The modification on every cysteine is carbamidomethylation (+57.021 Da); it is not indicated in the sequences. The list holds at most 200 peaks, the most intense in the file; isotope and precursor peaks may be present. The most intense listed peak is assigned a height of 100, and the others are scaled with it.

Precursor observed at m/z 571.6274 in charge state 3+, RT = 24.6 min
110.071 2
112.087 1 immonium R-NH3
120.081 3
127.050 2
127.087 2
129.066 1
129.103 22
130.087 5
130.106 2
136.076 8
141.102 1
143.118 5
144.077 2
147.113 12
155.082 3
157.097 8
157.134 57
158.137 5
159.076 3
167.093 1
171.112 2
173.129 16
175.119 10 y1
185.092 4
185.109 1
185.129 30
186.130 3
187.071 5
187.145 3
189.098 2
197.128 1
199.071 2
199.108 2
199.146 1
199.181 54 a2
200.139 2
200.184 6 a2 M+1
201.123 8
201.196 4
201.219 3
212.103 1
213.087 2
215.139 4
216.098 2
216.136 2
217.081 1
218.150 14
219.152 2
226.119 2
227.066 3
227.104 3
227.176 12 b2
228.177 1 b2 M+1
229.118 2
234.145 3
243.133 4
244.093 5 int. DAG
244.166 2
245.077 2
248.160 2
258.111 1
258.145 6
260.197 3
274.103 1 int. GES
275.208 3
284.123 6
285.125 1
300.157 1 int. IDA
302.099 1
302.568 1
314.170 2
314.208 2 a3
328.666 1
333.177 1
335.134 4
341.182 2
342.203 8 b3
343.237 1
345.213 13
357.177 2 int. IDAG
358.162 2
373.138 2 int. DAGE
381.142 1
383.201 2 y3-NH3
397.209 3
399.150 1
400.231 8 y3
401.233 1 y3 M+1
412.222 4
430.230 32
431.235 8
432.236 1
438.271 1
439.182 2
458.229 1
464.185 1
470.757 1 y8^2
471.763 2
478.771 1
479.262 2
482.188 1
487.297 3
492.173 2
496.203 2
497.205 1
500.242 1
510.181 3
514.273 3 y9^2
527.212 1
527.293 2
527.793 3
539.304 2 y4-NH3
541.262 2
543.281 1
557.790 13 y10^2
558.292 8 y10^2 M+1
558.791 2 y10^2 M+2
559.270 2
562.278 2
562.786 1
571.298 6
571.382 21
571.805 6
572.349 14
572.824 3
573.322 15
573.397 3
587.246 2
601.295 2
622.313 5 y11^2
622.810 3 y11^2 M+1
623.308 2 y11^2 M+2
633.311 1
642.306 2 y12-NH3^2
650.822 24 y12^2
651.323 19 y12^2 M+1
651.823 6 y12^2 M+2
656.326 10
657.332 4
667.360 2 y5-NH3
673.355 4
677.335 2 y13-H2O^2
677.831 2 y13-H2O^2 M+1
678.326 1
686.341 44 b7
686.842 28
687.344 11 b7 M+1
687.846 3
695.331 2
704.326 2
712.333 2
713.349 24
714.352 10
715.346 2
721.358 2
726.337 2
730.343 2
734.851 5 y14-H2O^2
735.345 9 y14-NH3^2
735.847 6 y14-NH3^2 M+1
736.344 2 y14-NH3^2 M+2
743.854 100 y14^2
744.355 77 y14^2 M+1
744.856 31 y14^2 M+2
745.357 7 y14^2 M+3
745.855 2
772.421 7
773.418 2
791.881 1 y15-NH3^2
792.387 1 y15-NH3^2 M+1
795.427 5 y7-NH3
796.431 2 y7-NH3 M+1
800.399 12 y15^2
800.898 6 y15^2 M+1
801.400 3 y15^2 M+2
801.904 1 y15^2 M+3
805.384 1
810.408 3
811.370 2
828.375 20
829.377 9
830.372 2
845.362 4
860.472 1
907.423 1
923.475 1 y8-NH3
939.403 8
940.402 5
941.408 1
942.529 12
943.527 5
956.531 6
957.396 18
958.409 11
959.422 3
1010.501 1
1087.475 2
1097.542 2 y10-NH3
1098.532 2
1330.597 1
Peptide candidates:
1. LIDAGESSQGAQRPQR [0.99]
Chemical formula: C69H117N25O26; Mass error: +0.1 ppm; Bond coverage: 10 of 15; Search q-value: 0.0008; Source protein: 10 kDa heat shock protein, mitochondrial (GEV33_006505, A0A8J6HKD6); Residues the ladder does not order: Q9-R13, P14-Q15
Probable co-eluting peptide: ALEDGPEPDAK [z=2] - y1 147.113, b2 185.129, y2 218.150, b3 314.170, y3 333.177, y4 430.230, y5 559.270, y6 656.326, y7 713.349, y8 828.375

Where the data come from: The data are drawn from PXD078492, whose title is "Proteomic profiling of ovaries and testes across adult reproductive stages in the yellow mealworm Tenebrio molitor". The sample is from Tenebrio molitor. Sample details: material: ovary; time: 1 days post-eclosion. Enzyme: trypsin. Fragmentation: HCD; instrument: Q Exactive HF.